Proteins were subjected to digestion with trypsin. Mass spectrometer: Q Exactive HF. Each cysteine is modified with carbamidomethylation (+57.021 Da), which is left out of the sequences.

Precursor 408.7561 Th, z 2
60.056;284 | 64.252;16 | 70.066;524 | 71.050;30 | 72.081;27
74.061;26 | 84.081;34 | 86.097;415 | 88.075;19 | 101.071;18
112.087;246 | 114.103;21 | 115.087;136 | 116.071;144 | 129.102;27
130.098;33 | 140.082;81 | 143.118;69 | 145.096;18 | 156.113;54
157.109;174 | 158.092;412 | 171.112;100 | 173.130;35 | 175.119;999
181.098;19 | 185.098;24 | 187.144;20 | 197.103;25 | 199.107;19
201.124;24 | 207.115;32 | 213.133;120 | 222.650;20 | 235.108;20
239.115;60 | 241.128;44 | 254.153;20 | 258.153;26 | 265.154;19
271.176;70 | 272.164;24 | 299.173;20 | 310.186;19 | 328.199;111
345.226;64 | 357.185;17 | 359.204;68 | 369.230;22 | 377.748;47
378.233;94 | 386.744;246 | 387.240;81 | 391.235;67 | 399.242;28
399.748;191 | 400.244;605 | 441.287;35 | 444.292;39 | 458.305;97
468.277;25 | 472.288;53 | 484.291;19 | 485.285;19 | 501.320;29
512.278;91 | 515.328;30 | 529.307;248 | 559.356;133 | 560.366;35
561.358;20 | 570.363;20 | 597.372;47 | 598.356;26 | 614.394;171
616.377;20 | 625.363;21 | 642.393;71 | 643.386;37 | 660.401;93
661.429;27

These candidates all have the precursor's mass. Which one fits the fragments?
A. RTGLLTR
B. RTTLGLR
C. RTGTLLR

Answer: B (RTTLGLR).

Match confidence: firm, 99%
Ions assigned:
mz,ion
175.119,y1
400.244,prec-NH3^2+
86.097,imm(L/I)
158.092,y1-NH3
529.307,b5
112.087,imm(R-NH3)
399.748,prec-H2O^2+
157.109,y1-H2O
614.394,a6
559.356,y5
328.199,y3-NH3
171.112,internal-LG
458.305,y4
660.401,y6
512.278,b5-NH3
642.393,b6
271.176,y2-NH3
143.118,internal-LG-CO
359.204,b3
345.226,y3
472.288,b4
241.128,b2-NH3
444.292,a4
643.386,y6-NH3
441.287,y4-NH3
258.153,b2
74.061,imm(T)
625.363,b6-NH3
265.154,b5^2+